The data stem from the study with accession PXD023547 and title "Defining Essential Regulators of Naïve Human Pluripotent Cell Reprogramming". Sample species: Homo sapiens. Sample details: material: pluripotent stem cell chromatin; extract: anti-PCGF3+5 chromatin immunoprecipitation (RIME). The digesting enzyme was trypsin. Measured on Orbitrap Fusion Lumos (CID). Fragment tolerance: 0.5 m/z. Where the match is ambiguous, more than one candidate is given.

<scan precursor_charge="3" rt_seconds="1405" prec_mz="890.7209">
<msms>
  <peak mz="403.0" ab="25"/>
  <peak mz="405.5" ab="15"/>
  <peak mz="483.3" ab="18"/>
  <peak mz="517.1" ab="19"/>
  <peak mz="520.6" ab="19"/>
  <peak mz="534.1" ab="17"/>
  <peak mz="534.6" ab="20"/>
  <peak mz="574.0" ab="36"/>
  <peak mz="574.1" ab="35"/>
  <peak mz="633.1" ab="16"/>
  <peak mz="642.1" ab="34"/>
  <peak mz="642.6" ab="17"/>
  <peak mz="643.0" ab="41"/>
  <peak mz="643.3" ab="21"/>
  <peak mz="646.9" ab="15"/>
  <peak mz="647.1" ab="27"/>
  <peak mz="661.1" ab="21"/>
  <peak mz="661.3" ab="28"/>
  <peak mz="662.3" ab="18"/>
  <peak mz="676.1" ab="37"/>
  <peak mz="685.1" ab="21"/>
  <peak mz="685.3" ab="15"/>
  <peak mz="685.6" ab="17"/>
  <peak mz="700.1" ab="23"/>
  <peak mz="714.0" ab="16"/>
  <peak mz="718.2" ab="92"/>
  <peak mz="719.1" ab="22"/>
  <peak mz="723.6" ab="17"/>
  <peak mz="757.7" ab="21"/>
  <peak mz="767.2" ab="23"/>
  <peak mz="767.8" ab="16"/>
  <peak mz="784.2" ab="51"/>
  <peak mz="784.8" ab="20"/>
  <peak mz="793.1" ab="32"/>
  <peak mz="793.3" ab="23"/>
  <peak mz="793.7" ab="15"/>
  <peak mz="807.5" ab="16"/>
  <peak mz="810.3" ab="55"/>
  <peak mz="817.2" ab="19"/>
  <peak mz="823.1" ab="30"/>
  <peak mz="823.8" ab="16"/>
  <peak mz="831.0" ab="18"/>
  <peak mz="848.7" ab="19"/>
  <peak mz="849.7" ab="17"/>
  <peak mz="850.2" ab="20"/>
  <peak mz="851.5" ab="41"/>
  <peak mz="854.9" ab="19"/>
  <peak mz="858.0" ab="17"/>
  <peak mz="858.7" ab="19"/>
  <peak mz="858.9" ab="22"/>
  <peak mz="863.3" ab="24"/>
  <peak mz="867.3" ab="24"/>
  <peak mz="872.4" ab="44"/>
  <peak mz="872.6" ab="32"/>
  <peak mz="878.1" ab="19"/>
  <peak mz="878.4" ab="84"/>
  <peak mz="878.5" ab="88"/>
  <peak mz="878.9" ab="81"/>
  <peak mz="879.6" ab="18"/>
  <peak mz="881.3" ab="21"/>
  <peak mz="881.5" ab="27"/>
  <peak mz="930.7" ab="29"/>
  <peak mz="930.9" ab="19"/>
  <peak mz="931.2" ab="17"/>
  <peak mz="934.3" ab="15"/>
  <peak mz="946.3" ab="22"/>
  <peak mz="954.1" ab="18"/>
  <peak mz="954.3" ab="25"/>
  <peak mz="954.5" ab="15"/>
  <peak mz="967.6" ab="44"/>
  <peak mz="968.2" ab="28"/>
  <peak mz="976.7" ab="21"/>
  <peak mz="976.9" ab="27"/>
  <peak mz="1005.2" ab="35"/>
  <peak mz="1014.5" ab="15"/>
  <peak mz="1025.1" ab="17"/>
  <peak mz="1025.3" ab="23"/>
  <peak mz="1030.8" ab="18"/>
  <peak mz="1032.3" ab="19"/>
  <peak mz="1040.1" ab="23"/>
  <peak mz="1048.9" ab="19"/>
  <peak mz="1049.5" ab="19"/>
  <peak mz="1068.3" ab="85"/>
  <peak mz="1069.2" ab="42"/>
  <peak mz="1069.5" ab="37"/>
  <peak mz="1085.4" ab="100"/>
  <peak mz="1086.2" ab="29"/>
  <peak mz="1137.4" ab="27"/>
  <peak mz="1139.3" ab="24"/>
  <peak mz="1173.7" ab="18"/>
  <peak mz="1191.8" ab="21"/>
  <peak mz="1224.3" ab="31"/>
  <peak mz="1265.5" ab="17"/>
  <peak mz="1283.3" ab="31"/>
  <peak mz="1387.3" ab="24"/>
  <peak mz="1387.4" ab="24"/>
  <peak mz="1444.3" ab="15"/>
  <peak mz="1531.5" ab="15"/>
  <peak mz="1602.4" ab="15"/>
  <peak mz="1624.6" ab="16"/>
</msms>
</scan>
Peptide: [+304.2071]-GGGGGGYGSGGS[-18.0106]SYGSGGGSYGSGGGGGGGR (about even, 50%); or [+304.2071]-GGGGGGYGSGGSS[-18.0106]YGSGGGSYGSGGGGGGGR (less likely, 20%); or [+304.2071]-GGGGGGYGSGGSSYGS[-18.0106]GGGSYGSGGGGGGGR (less likely, 10%)
Too few site-determining ions to place the modification firmly.
Source protein: Keratin, type II cytoskeletal 1 (KRT1, P04264); Observed mass: 2669.141 Da
Fragment matches (first sequence): 403.0 is y5, 517.1 is y7, 574.0 is y8, 661.1 is y9, 718.2 is y10, 881.3 is y11, 968.2 is y12, 1025.3 is y13, 1139.3 is y15, 1283.3 is y17, 642.1 is y17^2, 723.6 is y18^2, 767.2 is y19^2, 1602.4 is y20, 858.9 is y22^2, 930.7 is y24^2, 647.1 is b6, 810.3 is b7, 867.3 is b8, 954.3 is b9, 1068.3 is b11, 1137.4 is b12, 1224.3 is b13, 1387.4 is b14, 1444.3 is b15, 1531.5 is b16, 823.1 is b18^2, 851.5 is b19^2, 976.9 is b21^2, 1005.2 is b22^2, 1048.9 is b23^2, 719.1 is y10 13C